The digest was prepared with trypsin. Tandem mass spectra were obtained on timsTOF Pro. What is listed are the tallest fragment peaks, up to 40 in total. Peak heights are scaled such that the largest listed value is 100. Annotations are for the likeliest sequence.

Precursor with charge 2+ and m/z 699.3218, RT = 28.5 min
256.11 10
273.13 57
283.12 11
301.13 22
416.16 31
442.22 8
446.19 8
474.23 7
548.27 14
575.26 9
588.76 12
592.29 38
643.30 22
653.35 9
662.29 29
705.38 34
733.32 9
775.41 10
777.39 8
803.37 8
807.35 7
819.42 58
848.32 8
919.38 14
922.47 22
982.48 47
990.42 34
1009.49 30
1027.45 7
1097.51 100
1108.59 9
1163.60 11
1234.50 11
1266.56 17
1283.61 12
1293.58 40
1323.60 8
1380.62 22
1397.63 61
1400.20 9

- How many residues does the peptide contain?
  Its length is 11 residues.

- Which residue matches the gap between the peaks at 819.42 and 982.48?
  The interval measures 163.06 and matches tyrosine (Y), residue mass 163.06.

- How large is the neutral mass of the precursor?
  1396.629 Da = 2 × (m/z − 1.00728).

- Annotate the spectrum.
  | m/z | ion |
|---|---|
| 592.29 | y5 |
| 705.38 | y6 +I |
| 819.42 | y7 +N |
| 982.48 | y8 +Y |
| 1097.51 | y9 +D |
| 301.13 | b2 +NW |
| 416.16 | b3 +D |
| 1266.56 | y10-17 |
| 283.12 | b2-18 |
| 1234.50 | b10-17 |
| 273.13 | a2 |
| 1397.63 | parent |

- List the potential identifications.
  NWDYNINETTK, probability 0.99